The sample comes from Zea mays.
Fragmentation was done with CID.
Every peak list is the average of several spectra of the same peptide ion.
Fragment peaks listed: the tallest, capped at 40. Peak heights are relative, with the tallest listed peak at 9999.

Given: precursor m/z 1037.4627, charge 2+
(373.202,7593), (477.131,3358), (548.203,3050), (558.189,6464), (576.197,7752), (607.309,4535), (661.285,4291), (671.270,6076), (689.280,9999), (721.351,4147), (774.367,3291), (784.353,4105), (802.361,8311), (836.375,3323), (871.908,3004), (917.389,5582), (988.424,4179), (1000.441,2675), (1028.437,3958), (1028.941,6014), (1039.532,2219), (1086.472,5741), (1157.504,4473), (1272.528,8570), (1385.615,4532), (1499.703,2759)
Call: GC[Carbamidomethyl]DGSVLLDASYDNPHPEK
Certainty: near certain, 99%
Modified residues: carbamidomethylation on C2; Molecular formula: C87H132N24O33S; Theoretical neutral mass: 2072.9109 Da; Intensity explained: 92%; Cleavages seen: 10 of 18; Order taken from the database: G1-S5, S11-Y12, P15-H16, P17-K19
Marked peaks:
(373.202,7593) y3, (477.131,3358) b5, (548.203,3050) a6, (558.189,6464) b6-H2O, (576.197,7752) b6, (607.309,4535) y5, (661.285,4291) a7, (671.270,6076) b7-H2O, (689.280,9999) b7, (721.351,4147) y6, (774.367,3291) a8, (784.353,4105) b8-H2O, (802.361,8311) b8, (836.375,3323) y7, (871.908,3004) n/a, (917.389,5582) b9, (988.424,4179) b10, (1000.441,2675) n/a, (1028.437,3958) prec-H2O++, (1028.941,6014) prec-NH3++, (1039.532,2219) n/a, (1086.472,5741) y9, (1157.504,4473) y10, (1272.528,8570) y11, (1385.615,4532) y12, (1499.703,2759) n/a